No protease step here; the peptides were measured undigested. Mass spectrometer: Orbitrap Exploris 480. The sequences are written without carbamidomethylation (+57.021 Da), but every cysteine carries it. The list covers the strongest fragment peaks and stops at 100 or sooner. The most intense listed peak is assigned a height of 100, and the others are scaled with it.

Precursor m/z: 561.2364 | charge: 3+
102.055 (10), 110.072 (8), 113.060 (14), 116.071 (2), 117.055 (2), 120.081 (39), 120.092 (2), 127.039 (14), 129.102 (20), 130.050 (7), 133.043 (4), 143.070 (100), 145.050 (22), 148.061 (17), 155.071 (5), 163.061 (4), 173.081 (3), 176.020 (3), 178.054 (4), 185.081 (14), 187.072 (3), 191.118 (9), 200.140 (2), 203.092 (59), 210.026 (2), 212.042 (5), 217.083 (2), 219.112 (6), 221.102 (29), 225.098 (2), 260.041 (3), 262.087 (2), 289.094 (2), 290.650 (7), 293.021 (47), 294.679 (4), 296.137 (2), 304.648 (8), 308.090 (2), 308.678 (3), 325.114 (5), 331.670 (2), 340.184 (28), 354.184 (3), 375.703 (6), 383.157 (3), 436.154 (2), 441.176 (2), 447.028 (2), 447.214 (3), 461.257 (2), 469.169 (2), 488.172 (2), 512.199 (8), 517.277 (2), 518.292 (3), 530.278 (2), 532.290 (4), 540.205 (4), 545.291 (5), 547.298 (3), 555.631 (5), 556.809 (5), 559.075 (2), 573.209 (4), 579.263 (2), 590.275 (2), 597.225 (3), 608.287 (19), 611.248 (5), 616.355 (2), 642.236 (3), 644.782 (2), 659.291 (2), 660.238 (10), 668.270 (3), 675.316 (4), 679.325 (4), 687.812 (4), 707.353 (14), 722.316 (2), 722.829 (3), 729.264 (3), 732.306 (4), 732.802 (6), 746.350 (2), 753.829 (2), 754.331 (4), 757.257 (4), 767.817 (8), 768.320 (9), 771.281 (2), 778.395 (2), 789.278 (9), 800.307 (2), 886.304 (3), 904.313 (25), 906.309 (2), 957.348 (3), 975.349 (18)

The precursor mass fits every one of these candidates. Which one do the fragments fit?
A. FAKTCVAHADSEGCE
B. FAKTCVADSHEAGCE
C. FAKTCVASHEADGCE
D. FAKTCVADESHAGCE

Choose D, FAKTCVADESHAGCE. In terms of matched b and y ions, the counts are 15 for A, 18 for B, 15 for C and 20 for D.

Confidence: 99%
Peak annotations: 102.055 (imm. E), 110.072 (imm. H), 120.081 (imm. F), 130.050 (y1-18), 133.043 (imm. C(cam)), 148.061 (y1), 191.118 (a2), 219.112 (b2), 296.137 (b5-17(2+)), 304.648 (b5(2+)), 308.090 (y2), 354.184 (b6(2+)), 436.154 (y4), 447.214 (b8(2+)), 469.169 (internal DESH), 488.172 (y9(2+)), 573.209 (y5), 590.275 (b5-18), 608.287 (b5), 642.236 (y6-18), 659.291 (b12(2+)), 660.238 (y6), 687.812 (b13(2+)), 707.353 (b6), 732.306 (y13(2+)), 732.802 (y13(2+) 13C), 767.817 (b14(2+)), 768.320 (b14(2+) 13C), 771.281 (y7-18), 778.395 (b7), 789.278 (y7), 886.304 (y8-18), 904.313 (y8), 957.348 (y9-18), 975.349 (y9)